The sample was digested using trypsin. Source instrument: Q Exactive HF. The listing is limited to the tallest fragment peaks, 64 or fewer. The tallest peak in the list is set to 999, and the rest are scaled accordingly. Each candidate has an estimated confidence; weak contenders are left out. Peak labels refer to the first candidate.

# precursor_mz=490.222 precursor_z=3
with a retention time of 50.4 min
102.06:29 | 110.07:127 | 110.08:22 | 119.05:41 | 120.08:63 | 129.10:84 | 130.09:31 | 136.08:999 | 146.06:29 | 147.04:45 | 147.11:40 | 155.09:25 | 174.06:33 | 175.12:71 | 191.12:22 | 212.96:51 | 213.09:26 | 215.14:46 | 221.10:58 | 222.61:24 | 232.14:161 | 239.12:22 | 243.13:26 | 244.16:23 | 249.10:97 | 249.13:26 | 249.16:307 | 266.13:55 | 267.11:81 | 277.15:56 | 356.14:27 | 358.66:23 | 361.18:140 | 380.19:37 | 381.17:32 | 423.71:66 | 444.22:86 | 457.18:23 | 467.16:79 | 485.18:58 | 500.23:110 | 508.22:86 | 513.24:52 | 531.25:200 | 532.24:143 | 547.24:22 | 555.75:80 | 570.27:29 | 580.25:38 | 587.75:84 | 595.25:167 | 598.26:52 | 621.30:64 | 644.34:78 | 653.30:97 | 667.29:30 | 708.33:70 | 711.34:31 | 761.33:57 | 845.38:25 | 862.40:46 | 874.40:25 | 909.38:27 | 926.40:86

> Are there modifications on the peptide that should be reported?
Yes, specifically dioxidation on W5 and oxidation on M8.

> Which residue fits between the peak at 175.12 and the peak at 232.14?
A difference of 57.02 is observed; it matches glycine (G), residue mass 57.02.

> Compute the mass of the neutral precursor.
The neutral mass is 1467.644 Da, from (m/z − 1.00728) × 3.

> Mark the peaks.
y1 175.12, y2 232.14, y3 361.18, y4 508.22, y5 595.25, y6 708.33, y7 926.40, y8 2+ 532.24, y10 2+ 653.30, b2 277.15, b5 761.33, b5 2+ 381.17, b6 874.40, y4-CH4SO 444.22, y5-CH4SO 531.25, y7-CH4SO 862.40, y7-NH3 909.38, y8-CH4SO 2+ 500.23, y9-H2O 2+ 587.75, y10-CH4SO 2+ 621.30, a2 249.16, internal-LE-CO 215.14, internal-EH-CO 239.12, internal-LE 243.13, internal-EH-H2O 249.10, internal-EH 267.11, internal-HW(diox) 356.14, internal-LEH 380.19, internal-EHW(diox)-H2O 467.16, internal-EHW(diox) 485.18, internal-LEHW(diox) 598.26, E immonium 102.06, H immonium 110.07, Y immonium 136.08

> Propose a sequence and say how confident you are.
YLEHW(diox)LSM(ox)EGR 90%